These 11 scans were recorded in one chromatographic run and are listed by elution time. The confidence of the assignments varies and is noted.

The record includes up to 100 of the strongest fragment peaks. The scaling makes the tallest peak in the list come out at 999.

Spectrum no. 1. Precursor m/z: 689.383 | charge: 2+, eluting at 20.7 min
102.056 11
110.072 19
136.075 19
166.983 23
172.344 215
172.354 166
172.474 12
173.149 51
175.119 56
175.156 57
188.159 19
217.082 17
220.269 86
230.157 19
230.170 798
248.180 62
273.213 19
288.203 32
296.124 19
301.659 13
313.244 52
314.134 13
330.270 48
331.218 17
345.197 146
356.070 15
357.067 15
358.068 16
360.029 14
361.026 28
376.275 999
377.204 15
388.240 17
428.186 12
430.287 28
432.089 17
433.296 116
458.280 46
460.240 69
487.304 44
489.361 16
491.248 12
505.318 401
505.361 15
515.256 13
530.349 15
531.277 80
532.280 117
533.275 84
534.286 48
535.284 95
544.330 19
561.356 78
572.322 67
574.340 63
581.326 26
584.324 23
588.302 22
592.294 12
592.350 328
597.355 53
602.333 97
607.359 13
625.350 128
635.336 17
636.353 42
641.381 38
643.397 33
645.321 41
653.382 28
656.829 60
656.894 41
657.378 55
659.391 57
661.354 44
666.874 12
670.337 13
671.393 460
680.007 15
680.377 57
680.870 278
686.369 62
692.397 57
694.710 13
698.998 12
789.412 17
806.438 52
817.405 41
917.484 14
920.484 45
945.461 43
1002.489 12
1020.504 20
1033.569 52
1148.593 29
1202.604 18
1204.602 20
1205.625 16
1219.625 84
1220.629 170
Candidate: (+229.16)-N(+0.98)LNNMQGK(+229.16) (99%)
Formula: C52[13C]8H102N14[15N]2O18S
Source protein: Uncharacterized protein (DQK91_02230, A0A6P1ZN31)
Order not shown by the fragments: none
Assigned peaks: 376.275 -> y1 +K(+229.16); 433.296 -> y2 +G; 561.356 -> y3 +Q; 692.397 -> y4 +M; 806.438 -> y5 +N; 920.484 -> y6 +N; 1033.569 -> y7 +L; 345.197 -> b1 +(+229.16)-N(+0.98); 458.280 -> b2 +L; 572.322 -> b3 +N; 686.369 -> b4 +N; 817.405 -> b5 +M; 945.461 -> b6 +Q; 1002.489 -> b7 +G; 789.412 -> y5-NH3; 430.287 -> a2; 544.330 -> a3; 680.377 -> parent-H2O^2; 680.870 -> parent-NH3^2; 230.170 -> intact tag

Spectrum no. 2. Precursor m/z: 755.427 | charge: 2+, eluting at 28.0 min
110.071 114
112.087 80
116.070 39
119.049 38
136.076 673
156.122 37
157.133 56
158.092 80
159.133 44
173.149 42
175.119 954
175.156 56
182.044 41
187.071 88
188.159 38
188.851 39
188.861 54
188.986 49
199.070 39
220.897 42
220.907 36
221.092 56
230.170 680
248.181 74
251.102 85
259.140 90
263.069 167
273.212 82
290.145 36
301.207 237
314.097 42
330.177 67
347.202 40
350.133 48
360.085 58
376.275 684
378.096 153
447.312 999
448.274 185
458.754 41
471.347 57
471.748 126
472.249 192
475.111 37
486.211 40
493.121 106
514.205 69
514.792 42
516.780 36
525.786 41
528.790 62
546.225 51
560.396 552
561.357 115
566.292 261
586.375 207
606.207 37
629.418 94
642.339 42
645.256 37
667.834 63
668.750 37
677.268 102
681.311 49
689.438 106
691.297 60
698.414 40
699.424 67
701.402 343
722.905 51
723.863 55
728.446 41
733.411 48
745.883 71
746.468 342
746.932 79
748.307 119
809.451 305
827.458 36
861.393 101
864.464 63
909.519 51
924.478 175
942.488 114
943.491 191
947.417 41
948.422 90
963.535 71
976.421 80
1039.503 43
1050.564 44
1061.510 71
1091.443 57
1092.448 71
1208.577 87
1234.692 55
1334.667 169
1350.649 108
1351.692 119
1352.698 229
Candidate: K(+229.16)LDDYVSLATR (65%); or (+229.16)-KLDDYVSLATR (30%)
The fragments leave the site open.
Source protein: Phosphoenolpyruvate synthase (DQK91_06945, A0A6P1ZK04)
Assigned peaks (best match): 175.119 -> y1 +R; 347.202 -> y3 +AT; 809.451 -> y7; 924.478 -> y8 +D; 1039.503 -> y9 +D; 471.347 -> b2 +K(+229.16)L; 586.375 -> b3 +D; 701.402 -> b4 +D; 864.464 -> b5 +Y; 963.535 -> b6 +V; 1050.564 -> b7 +S; 525.786 -> b7^2; 1234.692 -> b9 +LA; 158.092 -> y1-NH3; 259.140 -> y2-NH3; 330.177 -> y3-NH3; 516.780 -> b7-H2O^2; 112.087 -> immonium R-NH3; 136.076 -> immonium Y; 230.170 -> intact tag

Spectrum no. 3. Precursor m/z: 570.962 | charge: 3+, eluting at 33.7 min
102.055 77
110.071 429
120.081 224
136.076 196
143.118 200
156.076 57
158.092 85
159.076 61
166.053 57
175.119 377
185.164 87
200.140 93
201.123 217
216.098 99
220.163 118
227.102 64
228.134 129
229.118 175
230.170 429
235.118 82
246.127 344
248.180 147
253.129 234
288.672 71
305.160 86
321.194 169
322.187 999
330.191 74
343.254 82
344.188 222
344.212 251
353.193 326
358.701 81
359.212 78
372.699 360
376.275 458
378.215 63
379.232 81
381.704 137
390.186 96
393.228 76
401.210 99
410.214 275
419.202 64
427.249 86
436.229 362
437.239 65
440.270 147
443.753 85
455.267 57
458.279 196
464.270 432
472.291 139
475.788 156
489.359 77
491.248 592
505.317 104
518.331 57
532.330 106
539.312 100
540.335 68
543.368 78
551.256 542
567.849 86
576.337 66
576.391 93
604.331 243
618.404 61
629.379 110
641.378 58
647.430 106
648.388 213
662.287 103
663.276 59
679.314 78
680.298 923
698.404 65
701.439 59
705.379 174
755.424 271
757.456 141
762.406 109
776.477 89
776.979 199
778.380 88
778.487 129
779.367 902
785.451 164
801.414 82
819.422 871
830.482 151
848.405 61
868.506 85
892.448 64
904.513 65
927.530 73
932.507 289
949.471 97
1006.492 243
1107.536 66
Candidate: (+229.16)-NM(+15.99)LTGGIVEN(+0.98)NFR (95%)
Formula: C70[13C]4H120N19[15N]O24S
Source protein: Elongation factor P (efp, A0A6P1ZJR4)
Order not shown by the fragments: none
Assigned peaks: 175.119 -> y1 +R; 322.187 -> y2 +F; 436.229 -> y3 +N; 551.256 -> y4 +N(+0.98); 680.298 -> y5 +E; 779.367 -> y6 +V; 390.186 -> y6^2; 892.448 -> y7 +I; 949.471 -> y8 +G; 1006.492 -> y9 +G; 1107.536 -> y10 +T; 344.212 -> b1 +(+229.16)-N; 491.248 -> b2 +M(+15.99); 604.331 -> b3 +L; 705.379 -> b4 +T; 762.406 -> b5 +G; 819.422 -> b6 +G; 932.507 -> b7 +I; 158.092 -> y1-NH3; 305.160 -> y2-NH3; 419.202 -> y3-NH3; 662.287 -> y5-H2O; 663.276 -> y5-NH3; 427.249 -> b2-CH4SO; 540.335 -> b3-CH4SO; 641.378 -> b4-CH4SO; 698.404 -> b5-CH4SO; 755.424 -> b6-CH4SO; 801.414 -> b6-H2O; 868.506 -> b7-CH4SO; 576.337 -> a3; 904.513 -> a7; 159.076 -> int. TG; 201.123 -> int. VE-CO; 216.098 -> int. TGG; 228.134 -> int. GGI; 229.118 -> int. VE; 102.055 -> immonium E; 120.081 -> immonium F; 230.170 -> intact tag

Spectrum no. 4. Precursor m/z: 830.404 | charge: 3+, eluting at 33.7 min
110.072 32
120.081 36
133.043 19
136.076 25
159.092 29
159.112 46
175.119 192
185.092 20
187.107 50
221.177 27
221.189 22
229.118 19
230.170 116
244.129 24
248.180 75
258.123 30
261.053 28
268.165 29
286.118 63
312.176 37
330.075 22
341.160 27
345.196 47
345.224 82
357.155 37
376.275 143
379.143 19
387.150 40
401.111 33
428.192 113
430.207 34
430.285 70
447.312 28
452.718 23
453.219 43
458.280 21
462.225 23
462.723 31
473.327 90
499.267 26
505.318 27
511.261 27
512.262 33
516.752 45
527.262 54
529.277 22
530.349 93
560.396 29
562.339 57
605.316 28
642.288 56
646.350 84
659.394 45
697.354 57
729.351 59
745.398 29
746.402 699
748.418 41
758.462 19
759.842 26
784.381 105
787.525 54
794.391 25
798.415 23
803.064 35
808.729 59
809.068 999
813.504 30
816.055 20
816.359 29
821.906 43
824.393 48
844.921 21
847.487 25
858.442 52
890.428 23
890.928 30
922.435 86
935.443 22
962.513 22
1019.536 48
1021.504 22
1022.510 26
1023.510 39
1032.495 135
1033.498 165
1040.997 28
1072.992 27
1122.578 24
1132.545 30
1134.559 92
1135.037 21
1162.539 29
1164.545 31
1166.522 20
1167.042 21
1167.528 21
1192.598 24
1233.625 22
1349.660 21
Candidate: (+229.16)-DIM(+15.99)TTDVVSVEPSSDTAEAVR + a sodium ion in place of a proton (+21.982 Da) (site open) (90%)
Source protein: CBS domain-containing protein (DQK91_06750, A0A6P1ZIB9)
Assigned peaks: 175.119 -> y1 +R; 345.224 -> y3 +AV; 646.350 -> y6 +TAE; 935.443 -> y9 +SSD; 1032.495 -> y10 +P; 516.752 -> y10^2; 784.381 -> y15^2; 1072.992 -> y20^2; 345.196 -> b1 +(+229.16)-D; 458.280 -> b2 +I; 605.316 -> b3 +M(+15.99); 922.435 -> b6 +TTD; 1021.504 -> b7 +V; 1040.997 -> y20-CH4SO^2; 858.442 -> b6-CH4SO; 430.285 -> a2; 809.068 -> parent-CH4SO^3; 824.393 -> parent-H2O^3; 230.170 -> intact tag; 1022.510 -> b7+i; 1033.498 -> y10+i

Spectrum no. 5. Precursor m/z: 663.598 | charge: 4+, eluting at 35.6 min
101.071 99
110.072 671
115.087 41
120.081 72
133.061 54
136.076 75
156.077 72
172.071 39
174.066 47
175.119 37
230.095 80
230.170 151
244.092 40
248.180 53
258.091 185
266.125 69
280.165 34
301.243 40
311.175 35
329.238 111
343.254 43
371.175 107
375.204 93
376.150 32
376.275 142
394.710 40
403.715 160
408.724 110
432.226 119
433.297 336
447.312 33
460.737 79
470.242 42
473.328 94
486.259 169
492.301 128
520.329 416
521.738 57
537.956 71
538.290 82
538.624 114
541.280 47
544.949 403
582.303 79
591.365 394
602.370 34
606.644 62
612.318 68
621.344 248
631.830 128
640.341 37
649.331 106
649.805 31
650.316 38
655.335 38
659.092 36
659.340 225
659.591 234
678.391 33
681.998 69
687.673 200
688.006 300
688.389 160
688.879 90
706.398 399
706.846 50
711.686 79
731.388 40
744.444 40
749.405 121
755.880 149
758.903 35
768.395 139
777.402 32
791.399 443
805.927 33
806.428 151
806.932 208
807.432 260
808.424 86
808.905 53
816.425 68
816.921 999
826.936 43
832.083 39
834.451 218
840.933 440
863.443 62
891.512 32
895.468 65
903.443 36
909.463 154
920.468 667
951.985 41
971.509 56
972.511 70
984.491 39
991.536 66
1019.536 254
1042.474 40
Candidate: unknown

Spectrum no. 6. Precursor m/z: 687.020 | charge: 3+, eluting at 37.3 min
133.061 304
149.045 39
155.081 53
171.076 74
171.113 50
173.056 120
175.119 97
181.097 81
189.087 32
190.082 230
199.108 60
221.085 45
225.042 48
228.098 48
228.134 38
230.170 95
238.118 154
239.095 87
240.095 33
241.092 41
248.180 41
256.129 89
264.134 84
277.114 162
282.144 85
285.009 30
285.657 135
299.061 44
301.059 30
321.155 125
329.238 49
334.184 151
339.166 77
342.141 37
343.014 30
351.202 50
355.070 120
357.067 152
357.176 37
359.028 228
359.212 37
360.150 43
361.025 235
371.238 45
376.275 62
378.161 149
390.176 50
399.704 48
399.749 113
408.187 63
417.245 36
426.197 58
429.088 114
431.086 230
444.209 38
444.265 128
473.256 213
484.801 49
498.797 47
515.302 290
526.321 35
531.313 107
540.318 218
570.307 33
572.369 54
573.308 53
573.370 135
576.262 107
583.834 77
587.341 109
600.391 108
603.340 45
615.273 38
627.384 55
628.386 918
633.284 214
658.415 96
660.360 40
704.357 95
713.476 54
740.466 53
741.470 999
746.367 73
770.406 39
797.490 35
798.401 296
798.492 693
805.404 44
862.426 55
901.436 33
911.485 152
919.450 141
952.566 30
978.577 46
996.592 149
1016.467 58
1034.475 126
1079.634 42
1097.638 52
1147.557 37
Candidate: (+229.16)-ENPPMLLDGGTGTEIER selected as M+1 (90%)
Formula: C84[13C]4H145N22[15N]O31S
Source protein: Homocysteine S-methyltransferase family protein (DQK91_19640, A0A6P1ZD00)
Order not shown by the fragments: P4-M5, G12-E14, I15-E16
Assigned peaks: 175.119 -> y1 +R; 417.245 -> y3 +IE; 704.357 -> y6 +GTE; 805.404 -> y7 +T; 862.426 -> y8 +G; 919.450 -> y9 +G; 1034.475 -> y10 +D; 1147.557 -> y11 +L; 359.212 -> b1 +(+229.16)-E; 473.256 -> b2 +N; 570.307 -> b3 +P; 798.401 -> b5 +PM; 911.485 -> b6 +L; 901.436 -> y9-H2O; 1016.467 -> y10-H2O; 770.406 -> a5; 230.170 -> intact tag

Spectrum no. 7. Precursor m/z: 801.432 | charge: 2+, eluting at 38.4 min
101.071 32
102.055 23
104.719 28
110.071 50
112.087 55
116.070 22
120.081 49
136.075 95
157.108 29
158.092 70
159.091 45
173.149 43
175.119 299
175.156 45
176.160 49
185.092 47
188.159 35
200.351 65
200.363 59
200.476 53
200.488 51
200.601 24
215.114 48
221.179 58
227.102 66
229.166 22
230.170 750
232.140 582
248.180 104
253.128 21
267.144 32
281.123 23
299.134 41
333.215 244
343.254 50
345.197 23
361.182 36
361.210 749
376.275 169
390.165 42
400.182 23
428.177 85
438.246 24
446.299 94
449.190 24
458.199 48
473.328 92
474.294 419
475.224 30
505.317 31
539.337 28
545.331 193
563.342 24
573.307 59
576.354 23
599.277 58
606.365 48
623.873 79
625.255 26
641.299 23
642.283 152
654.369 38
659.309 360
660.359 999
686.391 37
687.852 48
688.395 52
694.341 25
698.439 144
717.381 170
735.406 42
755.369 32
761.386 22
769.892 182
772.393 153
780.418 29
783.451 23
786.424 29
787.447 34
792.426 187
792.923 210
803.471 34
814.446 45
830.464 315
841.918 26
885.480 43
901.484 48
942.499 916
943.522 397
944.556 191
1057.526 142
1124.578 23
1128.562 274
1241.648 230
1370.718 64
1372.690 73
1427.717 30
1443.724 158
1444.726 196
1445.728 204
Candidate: (+229.16)-MIADGILPSNEGR (99%)
Formula: C65[13C]4H117N18[15N]O22S
Source protein: Alanine--tRNA ligase (alaS, A0ABX6NMT4)
Order not shown by the fragments: P8-S9
Assigned peaks: 175.119 -> y1 +R; 232.140 -> y2 +G; 361.182 -> y3 +E; 475.224 -> y4 +N; 659.309 -> y6 +PS; 772.393 -> y7 +L; 885.480 -> y8 +I; 942.499 -> y9 +G; 1057.526 -> y10 +D; 1128.562 -> y11 +A; 1241.648 -> y12 +I; 361.210 -> b1 +(+229.16)-M; 474.294 -> b2 +I; 545.331 -> b3 +A; 660.359 -> b4 +D; 717.381 -> b5 +G; 830.464 -> b6 +I; 1370.718 -> b11; 157.108 -> y1-H2O; 158.092 -> y1-NH3; 215.114 -> y2-NH3; 458.199 -> y4-NH3; 641.299 -> y6-H2O; 642.283 -> y6-NH3; 755.369 -> y7-NH3; 333.215 -> a1; 446.299 -> a2; 792.426 -> parent-H2O^2; 792.923 -> parent-NH3^2; 185.092 -> int. PS; 281.123 -> int. PSN-H2O; 299.134 -> int. PSN; 428.177 -> int. PSNE; 102.055 -> immonium E; 112.087 -> immonium R-NH3; 230.170 -> intact tag

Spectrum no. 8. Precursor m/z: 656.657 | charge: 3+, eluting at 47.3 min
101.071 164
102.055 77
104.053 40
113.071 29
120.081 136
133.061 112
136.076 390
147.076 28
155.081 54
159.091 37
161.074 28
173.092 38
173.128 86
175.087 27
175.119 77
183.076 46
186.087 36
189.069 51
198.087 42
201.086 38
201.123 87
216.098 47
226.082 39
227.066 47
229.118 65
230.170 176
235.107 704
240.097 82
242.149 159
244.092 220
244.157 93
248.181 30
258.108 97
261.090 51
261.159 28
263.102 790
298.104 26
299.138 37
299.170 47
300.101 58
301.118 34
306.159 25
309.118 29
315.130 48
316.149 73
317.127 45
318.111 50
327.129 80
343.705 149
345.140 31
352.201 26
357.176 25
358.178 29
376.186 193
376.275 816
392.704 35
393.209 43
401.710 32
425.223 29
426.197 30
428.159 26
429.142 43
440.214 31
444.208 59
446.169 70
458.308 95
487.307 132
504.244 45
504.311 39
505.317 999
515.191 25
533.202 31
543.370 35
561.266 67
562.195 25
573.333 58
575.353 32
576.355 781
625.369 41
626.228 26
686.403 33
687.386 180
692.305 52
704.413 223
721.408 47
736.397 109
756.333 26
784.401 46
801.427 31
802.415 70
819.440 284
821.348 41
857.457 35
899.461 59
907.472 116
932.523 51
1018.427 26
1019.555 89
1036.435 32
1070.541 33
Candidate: DFLQGMEQSLDQAEK(+229.16) (99%)
Formula: C81[13C]4H135N20[15N]O30S
Source protein: Uncharacterized protein (DQK91_14095, A0A6P1ZE46)
Order not shown by the fragments: D1-F2
Assigned peaks: 376.275 -> y1 +K(+229.16); 505.317 -> y2 +E; 576.355 -> y3 +A; 704.413 -> y4 +Q; 819.440 -> y5 +D; 932.523 -> y6 +L; 1019.555 -> y7 +S; 263.102 -> b2 +DF; 376.186 -> b3 +L; 504.244 -> b4 +Q; 561.266 -> b5 +G; 692.305 -> b6 +M; 821.348 -> b7 +E; 1036.435 -> b9 +QS; 487.307 -> y2-H2O; 244.157 -> y2-H2O^2; 686.403 -> y4-H2O; 687.386 -> y4-NH3; 343.705 -> y4-H2O^2; 801.427 -> y5-H2O; 802.415 -> y5-NH3; 401.710 -> y5-NH3^2; 358.178 -> b3-H2O; 1018.427 -> b9-H2O; 235.107 -> a2; 161.074 -> int. GM-CO; 173.092 -> int. AE-CO; 173.128 -> int. SL-CO; 183.076 -> int. AE-H2O; 186.087 -> int. QG; 189.069 -> int. GM; 198.087 -> int. QS-H2O; 201.086 -> int. AE; 201.123 -> int. SL; 216.098 -> int. QS; 229.118 -> int. LD; 240.097 -> int. EQ-H2O; 242.149 -> int. LQ; 244.092 -> int. DQ; 258.108 -> int. EQ; 261.090 -> int. ME; 261.159 -> int. FL; 299.170 -> int. LQG; 300.101 -> int. GME-H2O; 315.130 -> int. DQA; 316.149 -> int. SLD; 317.127 -> int. QGM; 318.111 -> int. GME; 327.129 -> int. EQS-H2O; 345.140 -> int. EQS; 357.176 -> int. LDQ; 444.208 -> int. QSLD; 446.169 -> int. QGME; 101.071 -> immonium Q; 102.055 -> immonium E; 104.053 -> immonium M; 120.081 -> immonium F; 230.170 -> intact tag

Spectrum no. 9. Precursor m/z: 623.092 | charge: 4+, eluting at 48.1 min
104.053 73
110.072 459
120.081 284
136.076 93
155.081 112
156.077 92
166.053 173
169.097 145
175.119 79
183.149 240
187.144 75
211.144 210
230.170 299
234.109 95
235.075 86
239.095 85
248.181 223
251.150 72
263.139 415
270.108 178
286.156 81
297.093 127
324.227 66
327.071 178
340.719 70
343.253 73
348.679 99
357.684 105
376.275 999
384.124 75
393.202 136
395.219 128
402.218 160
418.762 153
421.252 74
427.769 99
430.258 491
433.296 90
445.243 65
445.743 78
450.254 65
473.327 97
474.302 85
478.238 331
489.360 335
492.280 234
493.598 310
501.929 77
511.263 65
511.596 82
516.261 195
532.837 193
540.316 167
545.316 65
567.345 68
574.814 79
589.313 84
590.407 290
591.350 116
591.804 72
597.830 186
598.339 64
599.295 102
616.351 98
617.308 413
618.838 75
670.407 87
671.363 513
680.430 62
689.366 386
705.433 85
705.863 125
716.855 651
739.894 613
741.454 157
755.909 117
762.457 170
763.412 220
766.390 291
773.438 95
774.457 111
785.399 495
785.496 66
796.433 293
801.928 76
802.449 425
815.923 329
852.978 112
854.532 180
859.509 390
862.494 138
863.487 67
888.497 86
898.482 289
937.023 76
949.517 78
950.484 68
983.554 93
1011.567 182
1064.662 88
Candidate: (+229.16)-GDNTPAIIHFDVVPGDTLK(+229.16) with a sodium ion in place of a proton (+21.982 Da) (unlocalised) (90%)
Source protein: Fumarate hydratase (DQK91_19500, A0A6M4XCU9)
Assigned peaks: 376.275 -> y1 +K(+229.16); 489.360 -> y2 +L; 590.407 -> y3 +T; 705.433 -> y4 +D; 762.457 -> y5 +G; 859.509 -> y6 +P; 430.258 -> y6^2; 597.830 -> y9^2 +D(+21.98)VV; 671.363 -> y10^2 +F; 739.894 -> y11^2 +H; 493.598 -> y11^3; 796.433 -> y12^2 +I; 852.978 -> y13^2 +I; 888.497 -> y14^2 +A; 937.023 -> y15^2 +P; 402.218 -> b2 +(+229.16)-GD; 516.261 -> b3 +N; 617.308 -> b4 +T; 785.399 -> b6 +PA; 898.482 -> b7 +I; 1011.567 -> b8 +I; 574.814 -> b9^2 +H; 716.855 -> b11^2 +FD(+21.98); 766.390 -> b12^2 +V; 815.923 -> b13^2 +V; 421.252 -> y6-H2O^2; 589.313 -> y9-NH3^2; 599.295 -> b4-H2O; 618.838 -> parent-NH3^4; 155.081 -> int. PG; 169.097 -> int. PA; 251.150 -> int. IH; 270.108 -> int. PGD; 110.072 -> immonium H; 120.081 -> immonium F; 230.170 -> intact tag

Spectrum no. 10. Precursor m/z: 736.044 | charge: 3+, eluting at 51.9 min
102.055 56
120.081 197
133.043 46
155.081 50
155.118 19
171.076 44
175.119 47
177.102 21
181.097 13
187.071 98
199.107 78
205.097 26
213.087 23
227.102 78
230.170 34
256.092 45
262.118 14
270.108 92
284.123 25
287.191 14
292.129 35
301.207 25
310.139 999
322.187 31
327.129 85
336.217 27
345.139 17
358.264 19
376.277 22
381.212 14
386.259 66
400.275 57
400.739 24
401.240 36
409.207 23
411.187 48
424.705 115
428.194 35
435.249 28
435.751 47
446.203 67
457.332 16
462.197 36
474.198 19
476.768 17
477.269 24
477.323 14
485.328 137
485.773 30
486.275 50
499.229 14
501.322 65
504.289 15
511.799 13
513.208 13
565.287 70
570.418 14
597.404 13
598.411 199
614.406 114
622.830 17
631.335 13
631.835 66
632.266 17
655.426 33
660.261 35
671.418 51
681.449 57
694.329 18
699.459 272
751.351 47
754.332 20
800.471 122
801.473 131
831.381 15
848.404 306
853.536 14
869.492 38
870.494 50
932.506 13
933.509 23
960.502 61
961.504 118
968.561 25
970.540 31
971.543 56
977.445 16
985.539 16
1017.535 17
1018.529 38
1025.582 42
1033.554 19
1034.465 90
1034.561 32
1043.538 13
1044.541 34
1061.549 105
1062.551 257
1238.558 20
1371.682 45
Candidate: (+229.16)-GVVLTPGN(+0.98)GFGEPGEGWFR (99%)
Formula: C99[13C]4H149N24[15N]O29
Source protein: Aminotransferase (DQK91_06245, A0A6P1ZI72)
Order not shown by the fragments: P6-G7, G16-W17
Assigned peaks: 175.119 -> y1 +R; 322.187 -> y2 +F; 565.287 -> y4 +GW; 694.329 -> y5 +E; 751.351 -> y6 +G; 848.404 -> y7 +P; 424.705 -> y7^2; 977.445 -> y8 +E; 1034.465 -> y9 +G; 1238.558 -> y11 +GF; 754.332 -> y14^2 +PGN(+0.98); 287.191 -> b1 +(+229.16)-G; 386.259 -> b2 +V; 485.328 -> b3 +V; 598.411 -> b4 +L; 699.459 -> b5 +T; 853.536 -> b7 +PG; 968.561 -> b8 +N(+0.98); 1025.582 -> b9 +G; 831.381 -> y7-NH3; 681.449 -> b5-H2O; 358.264 -> a2; 457.332 -> a3; 570.418 -> a4; 262.118 -> int. GFG; 270.108 -> int. PGN(+0.98); 284.123 -> int. GEP; 327.129 -> int. PGN(+0.98)G; 474.198 -> int. PGN(+0.98)GF; 102.055 -> immonium E; 120.081 -> immonium F; 230.170 -> intact tag

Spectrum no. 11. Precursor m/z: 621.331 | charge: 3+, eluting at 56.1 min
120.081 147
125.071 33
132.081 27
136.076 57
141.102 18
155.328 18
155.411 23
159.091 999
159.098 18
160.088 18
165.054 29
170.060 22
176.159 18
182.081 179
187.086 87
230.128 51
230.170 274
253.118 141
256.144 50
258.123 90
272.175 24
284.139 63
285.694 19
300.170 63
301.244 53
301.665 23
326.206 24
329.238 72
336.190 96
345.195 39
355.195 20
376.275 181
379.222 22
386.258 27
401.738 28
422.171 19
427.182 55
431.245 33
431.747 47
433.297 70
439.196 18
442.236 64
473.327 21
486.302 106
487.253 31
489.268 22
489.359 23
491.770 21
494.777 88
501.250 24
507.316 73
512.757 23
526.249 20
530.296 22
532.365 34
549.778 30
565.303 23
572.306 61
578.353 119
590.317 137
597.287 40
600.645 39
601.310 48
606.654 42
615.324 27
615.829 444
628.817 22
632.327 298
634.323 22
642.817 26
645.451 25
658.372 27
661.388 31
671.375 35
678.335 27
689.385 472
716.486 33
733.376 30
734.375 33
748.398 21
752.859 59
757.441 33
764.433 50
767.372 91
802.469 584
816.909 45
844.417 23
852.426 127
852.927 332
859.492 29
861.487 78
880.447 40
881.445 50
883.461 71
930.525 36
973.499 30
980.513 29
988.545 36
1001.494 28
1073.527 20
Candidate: unassigned

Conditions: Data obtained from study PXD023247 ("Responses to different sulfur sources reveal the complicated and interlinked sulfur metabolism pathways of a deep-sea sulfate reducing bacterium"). This one is from Oceanidesulfovibrio marinus. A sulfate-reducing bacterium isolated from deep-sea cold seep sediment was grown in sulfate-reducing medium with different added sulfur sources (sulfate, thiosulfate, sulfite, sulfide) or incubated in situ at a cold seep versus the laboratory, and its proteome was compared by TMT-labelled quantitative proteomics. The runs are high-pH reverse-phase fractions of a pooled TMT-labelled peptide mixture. The sample: run type: fraction series; strain: CS1; material: cells. Protein cleavage by trypsin. The instrument was Q Exactive Plus, and the fragmentation method was HCD.